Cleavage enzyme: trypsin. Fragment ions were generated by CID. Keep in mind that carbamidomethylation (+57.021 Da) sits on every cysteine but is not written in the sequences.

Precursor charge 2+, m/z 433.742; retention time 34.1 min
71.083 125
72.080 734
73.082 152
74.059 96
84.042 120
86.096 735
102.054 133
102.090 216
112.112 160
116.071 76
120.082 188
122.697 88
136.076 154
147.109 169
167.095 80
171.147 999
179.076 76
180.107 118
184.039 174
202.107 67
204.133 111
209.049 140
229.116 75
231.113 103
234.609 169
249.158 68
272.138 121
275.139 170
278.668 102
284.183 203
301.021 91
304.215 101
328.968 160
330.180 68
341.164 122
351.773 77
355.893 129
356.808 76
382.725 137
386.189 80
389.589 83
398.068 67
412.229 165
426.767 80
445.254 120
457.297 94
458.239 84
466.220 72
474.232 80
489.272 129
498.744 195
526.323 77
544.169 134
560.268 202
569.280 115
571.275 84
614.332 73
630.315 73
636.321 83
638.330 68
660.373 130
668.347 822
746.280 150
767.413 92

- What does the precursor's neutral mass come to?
  (m/z − 1.00728) × 2 = 865.469 Da.

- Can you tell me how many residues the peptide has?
  A total of 8 residues.

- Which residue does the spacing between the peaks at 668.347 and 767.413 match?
  That is a gap of 99.066, so it matches valine (V) (residue mass 99.068).

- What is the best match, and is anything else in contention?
  VVVMYAGK
How sure: 90%
Also possible: none close

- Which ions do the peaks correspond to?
  72.08 -> V immonium, 73.08 -> V immonium isotope, 136.08 -> Y immonium, 171.15 -> a2, 204.13 -> y2, 569.28 -> y5, 668.35 -> y6, 767.41 -> y7